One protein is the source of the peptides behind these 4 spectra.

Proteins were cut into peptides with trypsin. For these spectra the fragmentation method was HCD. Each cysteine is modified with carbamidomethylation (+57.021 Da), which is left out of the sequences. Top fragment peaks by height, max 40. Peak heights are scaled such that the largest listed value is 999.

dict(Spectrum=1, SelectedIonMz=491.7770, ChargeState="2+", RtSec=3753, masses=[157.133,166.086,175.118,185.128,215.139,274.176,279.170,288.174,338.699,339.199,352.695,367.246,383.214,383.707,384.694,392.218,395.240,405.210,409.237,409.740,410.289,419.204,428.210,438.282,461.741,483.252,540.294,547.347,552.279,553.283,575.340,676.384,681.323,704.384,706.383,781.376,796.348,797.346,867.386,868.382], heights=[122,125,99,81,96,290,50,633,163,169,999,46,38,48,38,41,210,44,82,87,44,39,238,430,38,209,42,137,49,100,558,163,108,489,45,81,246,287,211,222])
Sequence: RPLAHEIF (prob. 99%)
Labelled peaks: b6++ = 352.70 | b5++ = 288.17 | b5 = 575.34 | b6 = 704.38 | b4 = 438.28 | a6 = 676.38 | a5 = 547.35 | y1 = 166.09 | b7++ 13C = 409.74 | b7++ = 409.24 | y2 = 279.17 | b3 = 367.25 | a4 = 410.29
Likely also present: IADEFTER (2+, m/z 490.74): y1 = 175.12 | b2 = 185.13 | y3 = 405.21 | y4 = 552.28 | y5 = 681.32 | y6 = 796.35 | y7 = 867.39

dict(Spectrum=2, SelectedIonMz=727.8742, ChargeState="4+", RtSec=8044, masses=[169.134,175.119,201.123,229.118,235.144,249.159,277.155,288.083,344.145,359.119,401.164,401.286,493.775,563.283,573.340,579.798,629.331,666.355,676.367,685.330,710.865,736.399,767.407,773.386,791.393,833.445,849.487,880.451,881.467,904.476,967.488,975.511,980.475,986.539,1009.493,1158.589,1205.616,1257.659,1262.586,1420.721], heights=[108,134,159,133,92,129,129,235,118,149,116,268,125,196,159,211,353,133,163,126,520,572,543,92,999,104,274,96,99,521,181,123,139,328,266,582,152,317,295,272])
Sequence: KFTADLDLAGDDILYVGDHIYGDILR (prob. 99%)
Labelled peaks: b7 = 791.39 | y10 = 1158.59 | y6 = 736.40 | y13++ = 767.41 | b8 = 904.48 | y12++ = 710.87 | y11++ = 629.33 | y8 = 986.54 | y11 = 1257.66 | b12 = 1262.59 | y7 = 849.49 | y12 = 1420.72 | y3 = 401.29 | int. GDD = 288.08 | y10++ = 579.80 | b5 = 563.28 | y17++ = 967.49 | b6 = 676.37 | int. DL-CO = 201.12 | y5 = 573.34 | int. AGDD = 359.12 | y1 = 175.12 | int. DL = 229.12 | int. LY-CO = 249.16 | int. LY = 277.16 | y8++ = 493.78 | b9 = 975.51 | int. DLD = 344.15 | int. GDDI = 401.16 | y15++ = 881.47 | b7-H2O = 773.39

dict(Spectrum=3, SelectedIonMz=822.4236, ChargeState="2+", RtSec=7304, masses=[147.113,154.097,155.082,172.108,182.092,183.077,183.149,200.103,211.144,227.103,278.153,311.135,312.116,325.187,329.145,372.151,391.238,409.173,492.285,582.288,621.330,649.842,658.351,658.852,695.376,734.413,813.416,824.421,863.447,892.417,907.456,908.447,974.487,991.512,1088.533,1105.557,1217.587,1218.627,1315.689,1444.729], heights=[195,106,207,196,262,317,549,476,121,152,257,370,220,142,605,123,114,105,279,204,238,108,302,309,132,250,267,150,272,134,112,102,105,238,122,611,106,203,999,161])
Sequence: QAEPINQEIETLMK (prob. 90%)
Labelled peaks: y11 = 1315.69 | y9 = 1105.56 | b3 = 329.15 | int. PI-CO = 183.15 | b2 = 200.10 | b3-H2O = 311.14 | b2-NH3 = 183.08 | y11++ 13C = 658.85 | y11++ = 658.35 | y4 = 492.29 | y7 = 863.45 | precursor-H2O++ = 813.42 | b2-H2O = 182.09 | y2 = 278.15 | y6 = 734.41 | y5 = 621.33 | y8 = 991.51 | b3-NH3 = 312.12 | int. PINQE = 582.29 | y10 = 1218.63 | a2 = 172.11 | y1 = 147.11 | y12 = 1444.73 | int. EP = 227.10 | int. PIN = 325.19 | b8-H2O = 892.42 | int. PINQEI = 695.38 | int. NQE = 372.15 | y9-NH3 = 1088.53 | int. PI = 211.14 | y3 = 391.24 | y11-NH3++ = 649.84 | b4-NH3 = 409.17 | y8-NH3 = 974.49

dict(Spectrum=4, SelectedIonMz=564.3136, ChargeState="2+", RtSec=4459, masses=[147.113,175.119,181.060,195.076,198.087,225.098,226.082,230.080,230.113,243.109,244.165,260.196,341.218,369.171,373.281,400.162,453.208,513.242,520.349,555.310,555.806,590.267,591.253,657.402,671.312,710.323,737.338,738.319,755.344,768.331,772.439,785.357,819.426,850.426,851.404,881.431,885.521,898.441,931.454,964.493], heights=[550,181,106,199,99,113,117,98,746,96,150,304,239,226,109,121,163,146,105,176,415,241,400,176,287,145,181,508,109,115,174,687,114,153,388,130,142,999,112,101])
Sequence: QNLDHFIIK (prob. 99%)
Labelled peaks: y1 = 147.11 | b6-NH3 = 738.32 | precursor-NH3++ = 555.81 | b5-NH3 = 591.25 | b7-NH3 = 851.40 | y2 = 260.20 | b5-H2O = 590.27 | b6-H2O++ = 369.17 | b6-H2O = 737.34 | precursor-H2O++ = 555.31 | y5 = 657.40 | y6 = 772.44 | b4-H2O = 453.21 | b7-H2O = 850.43 | int. LDHF = 513.24 | y7 = 885.52 | int. DHF = 400.16 | b2-NH3 = 226.08 | b2-H2O = 225.10 | b6 = 755.34 | y3 = 373.28 | y4 = 520.35 | b8-NH3 = 964.49 | b2 = 243.11

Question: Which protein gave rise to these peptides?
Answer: 5'-nucleotidase (B9G79_01750, A0A1Z3N4G9, Bdellovibrio bacteriovorus).

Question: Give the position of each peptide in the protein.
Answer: QNLDHFIIK (178-186), KFTADLDLAGDDILYVGDHIYGDILR (285-310), QAEPINQEIETLMK (335-348), RPLAHEIF (450-457).

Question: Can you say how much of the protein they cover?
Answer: The peptides include 57 of the 457 residues of the protein (12%).